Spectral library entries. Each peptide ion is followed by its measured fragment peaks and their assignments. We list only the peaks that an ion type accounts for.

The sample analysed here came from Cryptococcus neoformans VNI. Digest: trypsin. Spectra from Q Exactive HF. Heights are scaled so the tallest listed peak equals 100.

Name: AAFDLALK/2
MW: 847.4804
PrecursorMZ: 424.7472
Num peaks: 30
84.081 2 immonium K-NH3
86.097 8 immonium L/I
115.087 100 a2
120.081 46 immonium F
129.102 4 y1-H2O
130.086 3 y1-NH3
143.081 65 b2
147.113 9 y1
157.133 2 int(LA-CO)
185.129 2 int(LA)
191.118 7 int(AF-CO)
219.113 3 int(AF)
229.118 1 int(DL)
235.108 2 int(FD-CO)
242.187 1 y2-H2O
260.197 11 y2
263.102 6 int(FD)
300.155 6 int(DLA)
331.233 9 y3
334.139 2 int(AFD)
353.710 5 y6++
376.185 6 int(FDL)
389.229 1 y7++
413.239 2 int(DLAL)
444.317 16 y4
447.222 9 int(AFDL)
518.260 2 b5
559.344 24 y5
706.412 48 y6
777.449 7 y7
ID confidence: near certain